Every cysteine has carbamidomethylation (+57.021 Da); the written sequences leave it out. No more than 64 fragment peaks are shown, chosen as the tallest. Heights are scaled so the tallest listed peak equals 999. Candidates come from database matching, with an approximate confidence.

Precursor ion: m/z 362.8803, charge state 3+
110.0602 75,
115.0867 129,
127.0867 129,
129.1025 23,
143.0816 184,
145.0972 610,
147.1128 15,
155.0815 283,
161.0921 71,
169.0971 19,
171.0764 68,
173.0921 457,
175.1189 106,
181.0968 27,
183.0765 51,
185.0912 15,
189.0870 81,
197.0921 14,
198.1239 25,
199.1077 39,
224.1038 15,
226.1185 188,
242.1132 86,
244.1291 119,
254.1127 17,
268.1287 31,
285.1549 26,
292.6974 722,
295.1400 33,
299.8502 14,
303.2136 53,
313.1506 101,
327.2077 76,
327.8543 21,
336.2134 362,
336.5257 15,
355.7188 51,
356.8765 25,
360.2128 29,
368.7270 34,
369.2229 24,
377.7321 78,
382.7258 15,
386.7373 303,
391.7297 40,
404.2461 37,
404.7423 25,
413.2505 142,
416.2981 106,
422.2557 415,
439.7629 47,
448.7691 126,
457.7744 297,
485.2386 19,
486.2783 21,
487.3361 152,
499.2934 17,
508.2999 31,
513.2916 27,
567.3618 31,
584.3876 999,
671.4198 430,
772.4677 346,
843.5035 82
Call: ATAATSPALKR
ID confidence: confident
Not ruled out: none in contention
Monoisotopic mass: 1085.6193 Da
Matched intensity: 87%
Cleavages seen: 10 of 10
Residues the ladder does not order: none
Annotated peaks: y5 at 584.3876; y5 2+ at 292.6974; a2 at 145.0972; b2 at 173.0921; y6 at 671.4198; y8 2+ at 422.2557; y6 2+ at 336.2134; y7 at 772.4677; y7 2+ at 386.7373; y9 2+ at 457.7744; b2-H2O at 155.0815; b3-H2O at 226.1185; internal AA at 143.0816; y4 at 487.3361; y8-H2O 2+ at 413.2505; internal AA-CO at 115.0867; y9-H2O 2+ at 448.7691; b3 at 244.1291; y1 at 175.1189; y3 at 416.2981; y8 at 843.5035; internal TS at 189.0870; y7-H2O 2+ at 377.7321; y6-H2O 2+ at 327.2077; internal TS-CO at 161.0921; internal TS-H2O at 171.0764; y2 at 303.2136; y5-NH3 at 567.3618; y10 2+ at 508.2999; p-H2O 3+ at 356.8765; b6-H2O at 485.2386; internal PA at 169.0971; y10-H2O 2+ at 499.2934; internal SP at 185.0912

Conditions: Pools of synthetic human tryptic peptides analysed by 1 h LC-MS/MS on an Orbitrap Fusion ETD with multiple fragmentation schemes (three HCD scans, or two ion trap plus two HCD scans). Sample details: run type: standard. Fragmented using HCD. Material: synthetic peptides.